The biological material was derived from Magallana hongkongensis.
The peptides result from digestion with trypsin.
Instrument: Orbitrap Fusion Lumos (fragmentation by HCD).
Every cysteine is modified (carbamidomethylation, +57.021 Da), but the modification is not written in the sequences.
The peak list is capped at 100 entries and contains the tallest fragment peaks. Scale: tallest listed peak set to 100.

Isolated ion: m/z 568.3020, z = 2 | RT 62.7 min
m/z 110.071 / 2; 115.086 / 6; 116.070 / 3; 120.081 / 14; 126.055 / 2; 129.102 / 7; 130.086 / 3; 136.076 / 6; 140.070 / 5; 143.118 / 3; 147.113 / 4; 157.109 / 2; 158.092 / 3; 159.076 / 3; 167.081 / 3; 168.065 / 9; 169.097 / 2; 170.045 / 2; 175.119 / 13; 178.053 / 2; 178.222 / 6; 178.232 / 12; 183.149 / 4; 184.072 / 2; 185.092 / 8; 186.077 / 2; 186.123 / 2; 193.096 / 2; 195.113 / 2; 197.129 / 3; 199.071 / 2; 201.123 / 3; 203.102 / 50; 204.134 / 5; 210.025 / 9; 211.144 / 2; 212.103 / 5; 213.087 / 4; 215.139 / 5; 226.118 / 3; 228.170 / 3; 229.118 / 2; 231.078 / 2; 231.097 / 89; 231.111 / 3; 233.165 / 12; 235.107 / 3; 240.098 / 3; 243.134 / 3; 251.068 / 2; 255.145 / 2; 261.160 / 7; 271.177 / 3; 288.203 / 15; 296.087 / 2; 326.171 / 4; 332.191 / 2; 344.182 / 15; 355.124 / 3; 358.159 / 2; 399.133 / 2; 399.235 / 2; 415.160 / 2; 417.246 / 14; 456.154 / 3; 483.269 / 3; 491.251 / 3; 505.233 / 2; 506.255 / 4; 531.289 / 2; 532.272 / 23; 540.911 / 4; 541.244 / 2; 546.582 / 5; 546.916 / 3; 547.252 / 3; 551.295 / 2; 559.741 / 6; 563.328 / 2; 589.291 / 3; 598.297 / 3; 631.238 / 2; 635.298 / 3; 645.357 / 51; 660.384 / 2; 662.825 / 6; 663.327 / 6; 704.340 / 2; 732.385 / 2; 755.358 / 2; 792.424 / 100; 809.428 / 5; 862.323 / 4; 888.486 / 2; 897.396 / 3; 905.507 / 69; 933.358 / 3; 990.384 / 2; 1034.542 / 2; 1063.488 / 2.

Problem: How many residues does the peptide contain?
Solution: Length: 9 residues.

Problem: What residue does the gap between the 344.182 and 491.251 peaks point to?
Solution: Taking the difference yields 147.069, in agreement with phenylalanine (F), residue mass 147.068.

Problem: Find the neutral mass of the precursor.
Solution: Neutral mass: 1134.589 Da; formula: (m/z − 1.00728) × 2.

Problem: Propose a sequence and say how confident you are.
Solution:
1. TEIFIDELR [0.99]

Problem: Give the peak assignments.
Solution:
y1: 175.12
y2: 288.20
y3: 417.25
y4: 532.27
y5: 645.36
y6: 792.42
y7: 905.51
y8: 1034.54
b2: 231.10
b3: 344.18
b4: 491.25
y1-H2O: 157.11
y1-NH3: 158.09
y2-NH3: 271.18
y3-H2O: 399.24
y7-NH3: 888.49
b2-H2O: 213.09
b3-H2O: 326.17
a2: 203.10
ID-CO internal: 201.12
EI-CO internal: 215.14
ID internal: 229.12
IF-CO internal: 233.17
EI internal: 243.13
IF internal: 261.16
IDE internal: 358.16
FIDE internal: 505.23
imm. F: 120.08

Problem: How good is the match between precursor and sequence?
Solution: Expected m/z 568.3033; deviation -2.3 ppm.

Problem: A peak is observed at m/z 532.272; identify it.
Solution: m/z 532.272 is due to y4, that is, the last 4 residues (DELR), charge 1+.

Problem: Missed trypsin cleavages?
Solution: Count: 0.